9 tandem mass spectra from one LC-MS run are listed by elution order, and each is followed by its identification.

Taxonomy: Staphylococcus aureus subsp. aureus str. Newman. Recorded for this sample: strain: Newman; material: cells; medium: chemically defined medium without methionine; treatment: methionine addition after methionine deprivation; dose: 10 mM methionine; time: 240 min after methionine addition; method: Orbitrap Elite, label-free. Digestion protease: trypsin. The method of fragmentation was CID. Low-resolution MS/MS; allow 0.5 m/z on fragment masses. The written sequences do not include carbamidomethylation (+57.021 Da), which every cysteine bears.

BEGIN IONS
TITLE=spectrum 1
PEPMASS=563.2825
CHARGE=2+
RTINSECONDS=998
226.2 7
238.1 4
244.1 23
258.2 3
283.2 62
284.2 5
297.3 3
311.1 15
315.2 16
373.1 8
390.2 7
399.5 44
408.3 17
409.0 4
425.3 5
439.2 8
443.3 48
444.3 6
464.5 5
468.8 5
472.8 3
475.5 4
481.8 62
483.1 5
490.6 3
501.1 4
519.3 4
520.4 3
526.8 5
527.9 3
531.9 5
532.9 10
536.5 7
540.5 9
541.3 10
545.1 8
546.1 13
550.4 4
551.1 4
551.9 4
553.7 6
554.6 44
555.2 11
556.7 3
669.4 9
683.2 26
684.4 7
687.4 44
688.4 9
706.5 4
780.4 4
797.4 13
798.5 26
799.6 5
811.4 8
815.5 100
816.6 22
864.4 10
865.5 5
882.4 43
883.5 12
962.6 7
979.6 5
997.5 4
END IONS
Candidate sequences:
1. YFQEDKAPK | 99%
Theoretical neutral mass: 1124.5502 Da
Source protein: Inosine-5'-monophosphate dehydrogenase (guaB, P65169)
Protein positions: 404-412
Protein's organism: Staphylococcus aureus
Order taken from the database: E4-D5
Assignments:
226.2: y2-H2O
244.1: y2
283.2: a2
297.3: y3-H2O
311.1: b2
315.2: y3
408.3: y7++
425.3: y4-H2O
439.2: b3
443.3: y4
444.3: y4 isotope
481.8: y8++
541.3: y5-NH3
554.6: precursor-H2O++
555.2: precursor-NH3++
669.4: y6-H2O
683.2: b5
684.4: b5 isotope
687.4: y6
688.4: y6 isotope
797.4: y7-H2O
798.5: y7-NH3
799.6: y7-NH3 isotope
811.4: b6
815.5: y7
816.6: y7 isotope
864.4: b7-H2O
865.5: b7-H2O isotope
882.4: b7
883.5: b7 isotope
962.6: y8
979.6: b8

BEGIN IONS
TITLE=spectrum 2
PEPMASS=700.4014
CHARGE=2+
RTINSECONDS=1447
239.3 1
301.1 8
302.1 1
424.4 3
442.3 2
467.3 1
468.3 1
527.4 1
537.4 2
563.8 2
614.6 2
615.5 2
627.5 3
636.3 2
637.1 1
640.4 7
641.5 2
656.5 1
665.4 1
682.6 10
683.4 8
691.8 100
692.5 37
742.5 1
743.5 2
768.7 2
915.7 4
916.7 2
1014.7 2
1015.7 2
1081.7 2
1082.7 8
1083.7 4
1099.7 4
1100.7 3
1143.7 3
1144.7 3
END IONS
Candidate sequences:
1. QKEVFKPIEPGK | 99%
Theoretical neutral mass: 1398.7871 Da
Source protein: Cysteine--tRNA ligase (cysS, A6QEI2)
Protein positions: 11-22
Protein's organism: Staphylococcus aureus
Order taken from the database: Q1-K2, F5-K6, P7-E9, P10-K12
Assignments:
301.1: y3
467.3: b4-H2O
468.3: b4-NH3
640.4: y6
641.5: y6 isotope
691.8: precursor-H2O++
743.5: b6-NH3
915.7: y8
916.7: y8 isotope
1014.7: y9
1015.7: y9 isotope
1081.7: b9-H2O
1082.7: b9-NH3
1083.7: b9-NH3 isotope
1099.7: b9
1100.7: b9 isotope
1143.7: y10
1144.7: y10 isotope

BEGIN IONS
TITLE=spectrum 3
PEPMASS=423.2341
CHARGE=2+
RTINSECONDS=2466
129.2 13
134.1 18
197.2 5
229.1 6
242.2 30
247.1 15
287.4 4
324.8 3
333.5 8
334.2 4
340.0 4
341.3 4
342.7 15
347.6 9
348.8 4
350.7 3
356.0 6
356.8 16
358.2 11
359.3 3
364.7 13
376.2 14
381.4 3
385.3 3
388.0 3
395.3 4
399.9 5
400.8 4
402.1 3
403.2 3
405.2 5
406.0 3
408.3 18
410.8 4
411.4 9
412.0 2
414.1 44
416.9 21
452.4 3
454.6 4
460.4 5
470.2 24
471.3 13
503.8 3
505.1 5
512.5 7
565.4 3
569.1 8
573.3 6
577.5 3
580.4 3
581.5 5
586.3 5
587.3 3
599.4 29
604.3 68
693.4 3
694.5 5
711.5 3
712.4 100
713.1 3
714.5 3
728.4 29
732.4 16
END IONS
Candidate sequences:
1. KLIDEEV | 95%
Theoretical neutral mass: 844.4542 Da
Source protein: Chromosome (Plasmid) partitioning protein ParA (SAP040A_040, D2J8C2)
Protein positions: 232-238
Protein's organism: Staphylococcus aureus
Order taken from the database: K1-L2, I3-D4
Assignments:
229.1: y2-H2O
242.2: b2
247.1: y2
358.2: y3-H2O
359.3: y3-H2O isotope
364.7: b6++
376.2: y3
414.1: precursor-H2O++
452.4: b4-H2O
470.2: b4
586.3: y5-H2O
587.3: y5-H2O isotope
599.4: b5
604.3: y5
728.4: b6

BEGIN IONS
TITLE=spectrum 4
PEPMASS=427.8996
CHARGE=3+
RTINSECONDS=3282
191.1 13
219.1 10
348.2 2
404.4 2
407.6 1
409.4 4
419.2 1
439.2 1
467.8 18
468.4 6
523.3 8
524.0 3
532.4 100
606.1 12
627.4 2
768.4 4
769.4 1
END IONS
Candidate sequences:
1. AFEGFKVEQVK | 90%
Theoretical neutral mass: 1280.6765 Da
Source protein: 2,3-bisphosphoglycerate-independent phosphoglycerate mutase (gpmI, P64269)
Protein positions: 272-282
Protein's organism: Staphylococcus aureus
Order taken from the database: G4-K11
Assignments:
191.1: a2
219.1: b2
348.2: b3
467.8: y8++
523.3: y9-H2O++
532.4: y9++
606.1: y10++

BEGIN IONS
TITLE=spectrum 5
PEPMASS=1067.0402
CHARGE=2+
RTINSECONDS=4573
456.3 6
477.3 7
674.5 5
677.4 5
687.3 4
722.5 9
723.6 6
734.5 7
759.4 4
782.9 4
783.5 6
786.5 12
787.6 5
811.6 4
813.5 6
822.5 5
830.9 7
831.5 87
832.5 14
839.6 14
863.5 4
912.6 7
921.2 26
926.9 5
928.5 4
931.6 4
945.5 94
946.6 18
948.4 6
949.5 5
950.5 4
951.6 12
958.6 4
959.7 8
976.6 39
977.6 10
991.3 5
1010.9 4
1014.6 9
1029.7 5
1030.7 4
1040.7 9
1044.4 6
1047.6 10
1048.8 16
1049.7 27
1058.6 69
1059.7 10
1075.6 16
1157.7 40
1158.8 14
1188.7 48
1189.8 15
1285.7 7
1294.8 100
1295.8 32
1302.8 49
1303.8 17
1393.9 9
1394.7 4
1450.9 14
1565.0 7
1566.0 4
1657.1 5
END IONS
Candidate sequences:
1. YEYINGVHVINPGSISQSR | 99%
Theoretical neutral mass: 2132.0651 Da
Source protein: Phosphoesterase (NWMN_1065, A0A0H3K885)
Protein positions: 113-131
Protein's organism: Staphylococcus aureus
Order taken from the database: Y1-E2, S14-I15, S16-R19
Assignments:
456.3: b3
477.3: y4
677.4: y6
722.5: b6-H2O
734.5: y7
811.6: a7
813.5: y8-H2O
822.5: b7-NH3
831.5: y8
832.5: y8 isotope
839.6: y16++ or b7
921.2: y17++
928.5: y9-NH3
945.5: y9
946.6: y9 isotope
958.6: b8-H2O
976.6: b8
977.6: b8 isotope
1047.6: a9
1075.6: b9
1157.7: y11
1158.8: y11 isotope
1188.7: b10
1189.8: b10 isotope
1285.7: b11-NH3
1294.8: y12
1295.8: y12 isotope
1302.8: b11
1303.8: b11 isotope
1393.9: y13
1394.7: y13 isotope
1450.9: y14
1565.0: y15
1566.0: y15 isotope

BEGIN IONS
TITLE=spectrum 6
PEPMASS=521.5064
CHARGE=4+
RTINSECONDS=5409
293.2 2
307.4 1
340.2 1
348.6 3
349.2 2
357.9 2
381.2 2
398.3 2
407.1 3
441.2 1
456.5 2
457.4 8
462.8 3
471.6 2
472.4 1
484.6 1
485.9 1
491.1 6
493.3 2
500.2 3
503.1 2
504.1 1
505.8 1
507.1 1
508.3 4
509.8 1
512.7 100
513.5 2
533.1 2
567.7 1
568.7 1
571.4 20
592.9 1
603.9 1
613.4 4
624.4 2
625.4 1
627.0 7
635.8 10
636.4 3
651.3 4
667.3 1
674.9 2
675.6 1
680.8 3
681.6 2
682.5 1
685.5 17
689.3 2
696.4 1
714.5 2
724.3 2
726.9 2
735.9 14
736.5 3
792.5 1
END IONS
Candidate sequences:
1. QHSFLTVEPYWTYHFK | 90%
Theoretical neutral mass: 2081.9999 Da
Source protein: Uncharacterized protein (NWMN_0530, A0A0H3KEM8)
Protein positions: 205-220
Protein's organism: Staphylococcus aureus
Order taken from the database: Q1-F4, P9-K16
Assignments:
357.9: b6++
457.4: y10+++
500.2: b4
571.4: y8++
613.4: b5
635.8: y9++
685.5: y10++
735.9: y11++

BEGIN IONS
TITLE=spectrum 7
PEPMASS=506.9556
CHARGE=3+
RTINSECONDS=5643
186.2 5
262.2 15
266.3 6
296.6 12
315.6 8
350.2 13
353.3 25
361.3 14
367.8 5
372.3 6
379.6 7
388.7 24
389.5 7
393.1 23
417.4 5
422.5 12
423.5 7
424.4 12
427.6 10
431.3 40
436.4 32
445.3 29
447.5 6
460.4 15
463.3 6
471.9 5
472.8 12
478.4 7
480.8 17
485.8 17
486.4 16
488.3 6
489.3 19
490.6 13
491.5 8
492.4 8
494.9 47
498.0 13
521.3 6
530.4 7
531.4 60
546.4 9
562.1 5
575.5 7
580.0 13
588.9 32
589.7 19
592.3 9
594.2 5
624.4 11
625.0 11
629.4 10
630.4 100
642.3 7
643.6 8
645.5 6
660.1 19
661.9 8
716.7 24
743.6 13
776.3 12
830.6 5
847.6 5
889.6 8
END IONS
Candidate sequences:
1. GKELFNSLVAVVDK | 99%
Theoretical neutral mass: 1517.8453 Da
Source protein: Nucleotide-binding protein NWMN_0733 (NWMN_0733, A6QF73)
Protein positions: 72-85
Protein's organism: Staphylococcus aureus
Order taken from the database: G1-K2, E3-L4, D13-K14
Assignments:
186.2: b2
262.2: y2
266.3: y5++
361.3: y3
372.3: y7++
388.7: b7++
436.4: b8-H2O++
445.3: b8++
460.4: y4
472.8: y9++
485.8: b9-H2O++
494.9: b9++
530.4: b10++
531.4: y5
546.4: y10++
575.5: b5
580.0: b11++
629.4: b12++
630.4: y6
743.6: y7
830.6: y8
889.6: b8

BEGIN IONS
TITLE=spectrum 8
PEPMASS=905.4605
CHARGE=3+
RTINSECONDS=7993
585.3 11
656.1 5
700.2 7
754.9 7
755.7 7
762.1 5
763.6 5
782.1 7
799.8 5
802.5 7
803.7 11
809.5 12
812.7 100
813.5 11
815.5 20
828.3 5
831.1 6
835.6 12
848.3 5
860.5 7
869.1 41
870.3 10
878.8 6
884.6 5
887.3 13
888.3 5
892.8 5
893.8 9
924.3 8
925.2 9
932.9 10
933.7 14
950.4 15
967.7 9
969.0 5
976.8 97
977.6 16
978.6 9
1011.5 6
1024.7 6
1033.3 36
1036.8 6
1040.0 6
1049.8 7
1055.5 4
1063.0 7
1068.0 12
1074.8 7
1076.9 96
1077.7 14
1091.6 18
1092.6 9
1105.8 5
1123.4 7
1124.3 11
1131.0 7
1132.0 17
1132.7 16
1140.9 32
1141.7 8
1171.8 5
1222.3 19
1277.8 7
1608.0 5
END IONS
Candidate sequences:
1. GDVYQSLSQLPESVREIIDVDHSK | 99%
Theoretical neutral mass: 2713.3559 Da
Source protein: FeS assembly protein SufD (sufD, A0A0H3KFA1)
Protein positions: 65-88
Protein's organism: Staphylococcus aureus
Order taken from the database: G1-D2, P11-S13, V14-R15, E16-D19, V20-K24
Assignments:
585.3: y5
656.1: y11++
763.6: b7
803.7: y14-H2O++
812.7: y14++
815.5: y21+++
848.3: y22+++
869.1: y15++
932.9: y16++
967.7: y17-H2O++
976.8: y17++
1033.3: y18++
1055.5: y9
1076.9: y19++
1091.6: b10
1092.6: b10 isotope
1140.9: y20++
1222.3: y21++

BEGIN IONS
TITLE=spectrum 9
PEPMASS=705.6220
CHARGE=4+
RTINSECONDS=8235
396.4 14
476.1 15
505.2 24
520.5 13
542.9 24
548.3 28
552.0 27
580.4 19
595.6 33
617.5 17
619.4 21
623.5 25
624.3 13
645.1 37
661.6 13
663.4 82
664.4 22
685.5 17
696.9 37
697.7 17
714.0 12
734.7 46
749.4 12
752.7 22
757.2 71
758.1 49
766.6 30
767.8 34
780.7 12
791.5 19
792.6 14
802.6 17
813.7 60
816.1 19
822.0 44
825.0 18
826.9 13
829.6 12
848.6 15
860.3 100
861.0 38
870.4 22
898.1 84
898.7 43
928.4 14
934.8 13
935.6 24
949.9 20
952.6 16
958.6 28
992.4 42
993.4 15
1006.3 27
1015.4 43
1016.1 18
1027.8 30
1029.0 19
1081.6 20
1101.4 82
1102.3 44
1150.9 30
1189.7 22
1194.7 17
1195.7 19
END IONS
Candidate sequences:
1. KIDYVFADELLSHVSPTIKDMIER | 99%
Theoretical neutral mass: 2818.4575 Da
Source protein: Formimidoylglutamase (hutG, A6QJH5)
Protein positions: 206-229
Protein's organism: Staphylococcus aureus
Order taken from the database: I2-D3, S12-H13, P16-T17, M21-R24
Assignments:
396.4: y6++
520.5: b4
548.3: y4
552.0: y9++
595.6: y10++
619.4: b5
645.1: y11++
663.4: y5
664.4: y5 isotope
734.7: y19+++
749.4: b6-NH3
757.2: y13++
766.6: b13++ or b6
767.8: y20+++
791.5: y6
813.7: y14++
816.1: b14++
822.0: y21+++
870.4: y15++
898.1: y23+++
934.8: y16++
952.6: b8
958.6: b17++
992.4: y17++
1015.4: b18++
1027.8: y18++
1081.6: b9
1101.4: y19++
1150.9: y20++
1189.7: y10
1194.7: b10